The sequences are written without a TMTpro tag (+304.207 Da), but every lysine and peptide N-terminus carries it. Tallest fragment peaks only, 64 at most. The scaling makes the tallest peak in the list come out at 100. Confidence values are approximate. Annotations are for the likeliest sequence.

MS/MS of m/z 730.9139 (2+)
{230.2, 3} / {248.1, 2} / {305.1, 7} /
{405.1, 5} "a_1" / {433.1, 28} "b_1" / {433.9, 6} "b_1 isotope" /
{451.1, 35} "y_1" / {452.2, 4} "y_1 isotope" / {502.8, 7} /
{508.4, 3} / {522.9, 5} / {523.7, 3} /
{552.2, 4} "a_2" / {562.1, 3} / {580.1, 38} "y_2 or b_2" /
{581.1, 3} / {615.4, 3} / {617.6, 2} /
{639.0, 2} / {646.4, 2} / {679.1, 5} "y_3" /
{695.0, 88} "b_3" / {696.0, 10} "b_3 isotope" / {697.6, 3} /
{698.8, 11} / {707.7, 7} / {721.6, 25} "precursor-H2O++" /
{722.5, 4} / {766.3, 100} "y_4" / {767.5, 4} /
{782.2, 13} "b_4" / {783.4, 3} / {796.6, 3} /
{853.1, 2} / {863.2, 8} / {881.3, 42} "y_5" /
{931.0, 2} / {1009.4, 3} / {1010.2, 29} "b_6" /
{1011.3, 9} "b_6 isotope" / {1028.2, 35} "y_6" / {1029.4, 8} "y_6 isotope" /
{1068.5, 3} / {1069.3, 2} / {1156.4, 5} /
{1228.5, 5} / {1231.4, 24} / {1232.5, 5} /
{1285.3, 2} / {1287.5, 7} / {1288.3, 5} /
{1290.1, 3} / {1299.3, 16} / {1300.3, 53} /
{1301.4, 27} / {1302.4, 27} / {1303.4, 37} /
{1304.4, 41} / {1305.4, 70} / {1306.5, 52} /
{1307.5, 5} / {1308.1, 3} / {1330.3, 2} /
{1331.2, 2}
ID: QFDSVEK
Conf.: confident
Modified residues: only the fixed ones
Elemental formula: C53[13C]14H107N11[15N]4O20
Calculated mass: 1459.8168 Da
Precursor mass error: -2.4 ppm
Cleavages seen: 5 of 6
Neutral mass: 1459.813 Da
Order taken from the database: V5-E6

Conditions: The sample under study is from Bacillus phage SPO1. The study asks which proteins in Bacillus phage SPO1-infected cell lysate bind the bacterial immune signal 3′3′-cGAMP, as part of discovering the anti-CBASS protein Acb4. Lysates were incubated with buffer, 3′3′-cGAMP or 3′3′-cGG, heated across a temperature gradient, and the soluble proteins were compared by TMT-multiplexed proteome integral solubility alteration (PISA) proteomics. Sample conditions: material: phage-infected cell lysate; extract: soluble protein after heat treatment (PISA); multiplexed conditions: buffer control, 3′3′-cGAMP 200 µM, 3′3′-cGG 200 µM; heat gradient 48–58 °C. enzyme=trypsin. MS2 spectra: CID, acquired on Orbitrap Eclipse. Fragment m/z values are accurate only to about 0.5.